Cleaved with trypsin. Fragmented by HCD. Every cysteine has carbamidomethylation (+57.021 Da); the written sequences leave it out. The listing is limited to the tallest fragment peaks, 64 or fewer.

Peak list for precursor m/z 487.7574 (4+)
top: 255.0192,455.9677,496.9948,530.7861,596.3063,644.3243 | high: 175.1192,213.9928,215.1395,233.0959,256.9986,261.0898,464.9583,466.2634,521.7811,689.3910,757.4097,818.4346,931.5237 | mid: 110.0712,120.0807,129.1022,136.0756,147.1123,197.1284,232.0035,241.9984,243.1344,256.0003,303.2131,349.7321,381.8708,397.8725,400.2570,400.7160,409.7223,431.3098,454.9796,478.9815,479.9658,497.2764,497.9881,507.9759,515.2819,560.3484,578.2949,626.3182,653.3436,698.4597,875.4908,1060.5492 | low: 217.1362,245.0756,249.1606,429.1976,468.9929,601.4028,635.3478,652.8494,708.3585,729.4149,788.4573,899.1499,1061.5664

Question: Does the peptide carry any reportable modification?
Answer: No, there is none to report.

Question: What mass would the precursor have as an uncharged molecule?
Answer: That works out to 1947.000 Da: (m/z − 1.00728) × 4.

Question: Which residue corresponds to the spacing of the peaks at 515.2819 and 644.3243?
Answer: The gap comes to 129.0424. The residue that fits is glutamate (E), residue mass 129.0426.

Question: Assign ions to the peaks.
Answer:
175.1192  y1
303.2131  y2
431.3098  y3
560.3484  y4
689.3910  y5
818.4346  y6
409.7223  y6²⁺
931.5237  y7
466.2634  y7²⁺
1060.5492  y8
530.7861  y8²⁺
596.3063  y9²⁺
397.8725  y9³⁺
652.8494  y10²⁺
578.2949  y14³⁺
400.2570  b4
515.2819  b5
644.3243  b6
757.4097  b7
400.7160  y6-H2O²⁺
521.7811  y8-H2O²⁺
708.3585  y11-H2O²⁺
497.2764  b5-H2O
626.3182  b6-H2O
729.4149  a7
215.1395  int(EI-CO)
233.0959  int(ME-CO)
243.1344  int(EI)
245.0756  int(DE)
261.0898  int(ME)
429.1976  int(ALDE)

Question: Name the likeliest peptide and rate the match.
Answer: KSALDEIMEIEEEKKR (almost certain)

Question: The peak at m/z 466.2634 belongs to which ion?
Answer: The peak at m/z 466.2634 is the ion y7²⁺, which here means the last 7 residues (IEEEKKR), charge 2+.

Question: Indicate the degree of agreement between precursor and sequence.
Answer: The theoretical m/z is 487.7568, which gives an error of +1.1 ppm.